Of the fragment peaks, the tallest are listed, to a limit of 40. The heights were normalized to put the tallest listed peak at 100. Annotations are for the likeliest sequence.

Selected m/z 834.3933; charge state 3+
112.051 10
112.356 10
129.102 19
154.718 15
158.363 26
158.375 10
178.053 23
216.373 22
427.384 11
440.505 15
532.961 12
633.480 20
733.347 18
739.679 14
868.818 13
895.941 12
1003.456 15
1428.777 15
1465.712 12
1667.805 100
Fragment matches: 1465.712 [y13] | 733.347 [y13++] | 1003.456 [y17++] | 129.102 [a2]
Call: GVEPIYETM[Oxidation]PGWSESTFGVKDR (confidence 0.60)

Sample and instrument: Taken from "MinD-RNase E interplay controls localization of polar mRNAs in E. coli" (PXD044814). The biological material was derived from Escherichia coli. Sample conditions: strain: chi1488 (minicell-producing); material: minicells (cell poles); extract: anti-GFP pull-down of MS2-GFP-bound RNA, on-bead tryptic digest. Protein digestion was performed with trypsin. Note that the instrument was Q Exactive Plus. These are deconvoluted peaks, so an ion of higher charge, the precursor included, can appear at its 1+ m/z.